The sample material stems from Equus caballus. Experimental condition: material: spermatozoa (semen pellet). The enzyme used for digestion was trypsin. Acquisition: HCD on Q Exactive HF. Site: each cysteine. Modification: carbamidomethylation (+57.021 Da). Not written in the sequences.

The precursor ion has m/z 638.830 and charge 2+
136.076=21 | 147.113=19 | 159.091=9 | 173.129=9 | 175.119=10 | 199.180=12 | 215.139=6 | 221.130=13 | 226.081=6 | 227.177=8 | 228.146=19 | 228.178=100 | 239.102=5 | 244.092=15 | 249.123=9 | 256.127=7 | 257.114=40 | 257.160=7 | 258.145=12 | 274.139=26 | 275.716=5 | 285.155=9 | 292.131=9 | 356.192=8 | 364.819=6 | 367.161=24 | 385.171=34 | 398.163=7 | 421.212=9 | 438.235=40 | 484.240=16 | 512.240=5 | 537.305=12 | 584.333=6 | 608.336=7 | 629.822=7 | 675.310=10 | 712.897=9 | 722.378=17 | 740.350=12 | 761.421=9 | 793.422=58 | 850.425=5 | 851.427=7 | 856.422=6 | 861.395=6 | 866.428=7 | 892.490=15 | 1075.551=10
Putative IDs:
  (fo)-LDQVANAVYQK - good, 85%
  something else - speculative, 15%
PTMs: formylation on the N-terminus; Molecular formula: C56H89N15O19; Theoretical neutral mass: 1275.6459 Da; Share of listed intensity explained: 54%; Cleavages seen: 8 of 10; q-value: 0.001; Order not fixed by the main ion series: L1-D2, Y9-Q10
Peak assignments: y1 147.113, y3 438.235, y4 537.305, y5 608.336, y6 722.378, y7 793.422, y8 892.490, b2 257.114, b3 385.171, b4 484.240, b7 740.350, y2-H2O 257.160, y2-NH3 258.145, y3-NH3 421.212, b2-H2O 239.102, b3-H2O 367.161, prec-H2O++ 629.822, DQ internal 244.092, VAN internal 285.155, YQ internal 292.131, VANA internal 356.192, immonium Y 136.076